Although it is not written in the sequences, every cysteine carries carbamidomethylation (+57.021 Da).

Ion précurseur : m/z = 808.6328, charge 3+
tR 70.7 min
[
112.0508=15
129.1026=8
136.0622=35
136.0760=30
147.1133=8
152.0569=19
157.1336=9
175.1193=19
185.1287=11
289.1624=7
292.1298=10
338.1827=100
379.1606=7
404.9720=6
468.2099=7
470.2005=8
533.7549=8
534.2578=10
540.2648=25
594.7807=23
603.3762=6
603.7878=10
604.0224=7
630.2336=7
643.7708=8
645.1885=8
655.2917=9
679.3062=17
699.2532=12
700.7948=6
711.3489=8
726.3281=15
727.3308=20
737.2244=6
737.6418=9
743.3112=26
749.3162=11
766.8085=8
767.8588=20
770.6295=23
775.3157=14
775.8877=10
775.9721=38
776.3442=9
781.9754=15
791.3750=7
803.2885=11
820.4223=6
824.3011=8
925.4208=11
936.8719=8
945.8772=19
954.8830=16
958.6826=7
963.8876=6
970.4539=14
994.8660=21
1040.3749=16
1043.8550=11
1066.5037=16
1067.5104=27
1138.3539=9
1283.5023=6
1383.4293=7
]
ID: (pyro)-QSDRCS(ph)PEDFRHS(ph)PEDYR
ID confidence: 90%
Alternatives: n/a
PTMs: cyclisation to pyroglutamate on the N-terminus, phosphorylation on S6 and phosphorylation on S13 | Calculated monoisotopic mass: 2422.8675 Da | Precursor error: +3.7 ppm | Bonds covered: 6 of 17 | Species: Mus musculus
Identified fragments: 175.1193 y1 | 338.1827 y2 | 679.3062 y5 | 643.7708 y9^2 | 470.2005 b4 | 630.2336 b5 | 1138.3539 b9 | 1043.8550 b16^2 | 594.7807 y9-H3PO4^2 | 699.2532 b6-H3PO4 | 1040.3749 b9-H3PO4 | 824.3011 b13-H3PO4^2 | 994.8660 b16-H3PO4^2 | 775.9721 p-H3PO4^3 | 136.0760 imm(Y)

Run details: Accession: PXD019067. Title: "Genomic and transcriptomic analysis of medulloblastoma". The analysed material came from Mus musculus. Sample details: material: cerebellar neural progenitor cells (primary culture); extract: phosphopeptides. Proteins were digested with trypsin. Source instrument: LTQ Orbitrap Elite.